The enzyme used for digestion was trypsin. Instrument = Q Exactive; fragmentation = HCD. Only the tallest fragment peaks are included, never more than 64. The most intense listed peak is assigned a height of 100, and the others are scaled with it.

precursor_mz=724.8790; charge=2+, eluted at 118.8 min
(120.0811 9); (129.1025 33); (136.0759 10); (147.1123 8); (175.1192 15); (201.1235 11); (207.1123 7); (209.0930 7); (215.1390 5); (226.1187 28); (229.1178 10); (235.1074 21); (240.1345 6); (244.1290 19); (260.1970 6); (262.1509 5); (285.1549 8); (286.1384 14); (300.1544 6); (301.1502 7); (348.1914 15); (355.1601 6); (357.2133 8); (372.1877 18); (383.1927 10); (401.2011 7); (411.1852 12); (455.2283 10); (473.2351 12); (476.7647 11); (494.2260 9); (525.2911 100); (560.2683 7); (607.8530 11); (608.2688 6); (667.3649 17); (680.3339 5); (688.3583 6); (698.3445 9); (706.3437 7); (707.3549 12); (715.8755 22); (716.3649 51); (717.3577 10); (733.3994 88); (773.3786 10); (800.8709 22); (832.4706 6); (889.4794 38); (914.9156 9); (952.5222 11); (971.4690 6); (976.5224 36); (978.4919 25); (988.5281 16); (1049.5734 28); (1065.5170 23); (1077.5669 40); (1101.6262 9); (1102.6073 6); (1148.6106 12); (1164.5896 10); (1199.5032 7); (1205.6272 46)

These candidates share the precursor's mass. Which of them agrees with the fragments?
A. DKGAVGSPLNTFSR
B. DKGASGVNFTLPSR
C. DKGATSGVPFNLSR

DKGATSGVPFNLSR (C).

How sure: 99%
Fragment ions: {"y1": 175.12, "y2": 262.15, "y6": 733.40, "y7": 832.47, "y9": 976.52, "y10": 1077.57, "y11": 1148.61, "y12": 1205.63, "y13^2": 667.36, "b2": 244.13, "b3": 301.15, "b4": 372.19, "b5": 473.24, "b6": 560.27, "b2-H2O": 226.12, "b4-NH3": 355.16, "b5-H2O": 455.23, "b8-H2O": 698.34, "precursor-H2O^2": 715.88, "internal-LS": 201.12, "imm F": 120.08}